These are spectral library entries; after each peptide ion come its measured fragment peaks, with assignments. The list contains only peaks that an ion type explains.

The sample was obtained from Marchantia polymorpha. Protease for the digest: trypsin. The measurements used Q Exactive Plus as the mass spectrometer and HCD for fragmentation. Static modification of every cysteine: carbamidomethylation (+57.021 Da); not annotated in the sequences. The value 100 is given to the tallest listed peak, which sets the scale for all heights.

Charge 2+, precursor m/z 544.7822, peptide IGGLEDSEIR
peak 975.472 I=100 "y9"
peak 918.449 I=34 "y8"
peak 861.429 I=10 "y7"
peak 748.345 I=57 "y6"
peak 730.332 I=7 "y6-18"
peak 619.301 I=34 "y5"
peak 504.277 I=21 "y4"
peak 358.159 I=6 "int LED"
peak 357.176 I=9 "int GGLE"
peak 288.202 I=15 "y2"
peak 228.134 I=38 "b3"
peak 175.119 I=23 "y1"
peak 171.112 I=40 "b2"
peak 143.118 I=28 "a2"
peak 102.055 I=6 "E immonium"
Confidence: high

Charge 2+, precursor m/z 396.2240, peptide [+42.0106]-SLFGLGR
peak 662.394 I=5 "y6"
peak 549.312 I=83 "y5"
peak 532.287 I=3 "y5-17"
peak 402.244 I=100 "y4"
peak 390.201 I=2 "b3"
peak 387.221 I=1 "p-18^2+"
peak 385.217 I=4 "y4-17"
peak 345.223 I=10 "y3"
peak 328.196 I=2 "y3-17"
peak 275.159 I=5 "y5^2+"
peak 261.159 I=2 "int LF"
peak 243.132 I=9 "b2"
peak 233.164 I=14 "int LF-28"
peak 232.139 I=9 "y2"
peak 225.122 I=30 "b2-18"
peak 215.137 I=1 "a2"
peak 215.113 I=7 "y2-17"
peak 205.097 I=3 "int FG"
peak 177.101 I=1 "int FG-28"
peak 175.118 I=8 "y1"
peak 171.112 I=2 "int GL"
peak 158.092 I=4 "y1-17"
peak 143.117 I=2 "int GL-28"
peak 130.049 I=1 "b1"
peak 120.081 I=54 "F immonium"
peak 112.087 I=2 "R-17 immonium"
Confidence: high

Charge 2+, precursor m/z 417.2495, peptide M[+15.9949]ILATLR
peak 686.456 I=14 "y6"
peak 573.371 I=100 "y5"
peak 460.287 I=46 "y4"
peak 443.257 I=3 "y4-17"
peak 389.251 I=13 "y3"
peak 385.249 I=29 "p-64^2+"
peak 374.211 I=12 "b3"
peak 310.212 I=4 "b3-64"
peak 288.201 I=7 "y2"
peak 271.176 I=3 "y2-17"
peak 261.126 I=14 "b2"
peak 233.131 I=87 "a2"
peak 215.140 I=3 "int TL"
peak 197.128 I=5 "b2-64"
peak 175.118 I=20 "y1"
peak 158.092 I=4 "y1-17"
peak 104.053 I=19 "M immonium"
Confidence: high

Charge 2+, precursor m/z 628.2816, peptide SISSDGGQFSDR
peak 1055.437 I=64 "y10"
peak 1038.413 I=3 "y10-17"
peak 1037.423 I=5 "y10-18"
peak 968.405 I=16 "y9"
peak 881.371 I=15 "y8"
peak 766.346 I=28 "y7"
peak 709.325 I=6 "y6"
peak 652.301 I=4 "y5"
peak 619.760 I=1 "p-17^2+"
peak 528.223 I=3 "y10^2+"
peak 524.246 I=10 "y4"
peak 519.220 I=1 "y10-18^2+"
peak 484.709 I=2 "y9^2+"
peak 472.202 I=1 "b5-18"
peak 377.177 I=6 "y3"
peak 357.177 I=2 "b4-18"
peak 290.145 I=2 "y2"
peak 290.097 I=2 "int SSD"
peak 288.155 I=5 "b3"
peak 272.087 I=3 "int SSD-18"
peak 203.067 I=1 "int SD"
peak 201.123 I=32 "b2"
peak 175.119 I=12 "y1"
peak 175.071 I=5 "int SS"
peak 173.128 I=100 "a2"
peak 158.092 I=1 "y1-17"
peak 157.060 I=3 "int SS-18"
peak 147.077 I=5 "int SS-28"
peak 120.080 I=1 "F immonium"
peak 112.087 I=1 "R-17 immonium"
peak 101.071 I=2 "Q immonium"
Confidence: high

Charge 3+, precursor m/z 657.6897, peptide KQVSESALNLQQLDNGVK
peak 1128.600 I=14 "y10"
peak 1070.574 I=10 "b10"
peak 1014.547 I=24 "y9"
peak 957.502 I=56 "b9"
peak 940.469 I=12 "b9-17"
peak 901.471 I=50 "y8"
peak 884.453 I=61 "y8-17"
peak 883.459 I=20 "y8-18"
peak 843.459 I=45 "b8"
peak 773.414 I=95 "y7"
peak 756.390 I=44 "y7-17"
peak 755.396 I=13 "y7-18"
peak 730.372 I=100 "b7"
peak 712.368 I=15 "b7-18"
peak 659.334 I=11 "b6"
peak 645.354 I=69 "y6"
peak 641.331 I=13 "b6-18"
peak 572.302 I=12 "b5"
peak 535.794 I=21 "b10^2+"
peak 532.274 I=45 "y5"
peak 442.234 I=19 "y8-18^2+"
peak 417.243 I=32 "y4"
peak 378.207 I=10 "y7-18^2+"
peak 356.229 I=19 "b3"
peak 341.219 I=16 "int LNL"
peak 257.161 I=10 "b2"
peak 246.181 I=14 "y2"
peak 242.149 I=19 "int LQ"
peak 228.134 I=38 "int QV"
peak 200.139 I=28 "int QV-28"
peak 147.113 I=54 "y1"
peak 130.086 I=18 "y1-17"
peak 129.102 I=69 "y1-18"
peak 120.081 I=26 "b2-18^2+"
peak 102.055 I=13 "E immonium"
peak 101.107 I=12 "a1"
peak 101.071 I=30 "Q immonium"
Confidence: high